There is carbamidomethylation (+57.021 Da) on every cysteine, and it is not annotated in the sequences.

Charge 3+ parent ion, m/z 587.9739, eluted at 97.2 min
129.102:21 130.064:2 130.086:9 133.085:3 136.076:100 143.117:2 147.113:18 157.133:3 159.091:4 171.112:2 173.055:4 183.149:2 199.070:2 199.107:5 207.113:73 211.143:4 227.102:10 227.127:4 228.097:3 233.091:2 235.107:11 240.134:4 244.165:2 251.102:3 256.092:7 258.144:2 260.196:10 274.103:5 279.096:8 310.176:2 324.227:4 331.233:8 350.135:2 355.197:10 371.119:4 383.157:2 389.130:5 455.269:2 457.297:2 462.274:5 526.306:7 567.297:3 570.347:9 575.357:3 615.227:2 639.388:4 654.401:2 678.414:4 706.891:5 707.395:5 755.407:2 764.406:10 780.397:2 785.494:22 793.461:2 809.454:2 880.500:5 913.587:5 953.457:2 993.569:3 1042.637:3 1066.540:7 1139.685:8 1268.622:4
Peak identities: 136.076 Imm-Y, 207.113 a2, 785.494 y7, 129.102 y1-18, 147.113 y1, 235.107 b2, 227.102 internal-PE, 260.196 y2, 764.406 y14(2+), 355.197 internal-PEK, 570.347 y10(2+), 130.086 y1-17, 1139.685 y10, 331.233 y3, 279.096 internal-YD, 256.092 internal-DGT-18, 526.306 internal-PLLMA, 274.103 internal-DGT, 913.587 y8, 199.107 internal-PE-28, 707.395 y13(2+) iso1, 706.891 y13(2+), 462.274 y4, 389.130 internal-DGTD, 173.055 internal-DG, 639.388 internal-PLLMAI, 240.134 internal-EK-18, 324.227 internal-PLL, 211.143 internal-PL, 678.414 internal-PEKPLL, 575.357 y5, 1042.637 y9, 251.102 internal-YD-28, 455.269 internal-PLLM, 183.149 internal-PL-28, 350.135 b3, 258.144 internal-EK, 755.407 y14-18(2+), 457.297 y8(2+)
Best hit: AYDGTDPEKPLLMAIK
Probability: 99%
Modifications: none
Elemental formula: C79H128N18O25S
Calculated monoisotopic mass: 1760.9019 Da
Error: -1.1 ppm
Cleavages seen: 11 of 15
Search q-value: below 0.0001
Precursor neutral mass: 1760.900 Da

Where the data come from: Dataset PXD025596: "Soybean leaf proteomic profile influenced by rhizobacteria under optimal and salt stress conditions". The origin of the sample is Glycine max. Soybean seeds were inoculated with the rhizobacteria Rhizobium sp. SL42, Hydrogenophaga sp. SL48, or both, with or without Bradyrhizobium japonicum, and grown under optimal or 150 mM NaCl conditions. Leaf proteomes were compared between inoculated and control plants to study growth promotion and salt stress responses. Sample conditions: material: leaf; setting: growth chamber, vermiculite; time: 28 days after planting. Peptides were generated by digestion with trypsin. These spectra were measured on Q Exactive HF.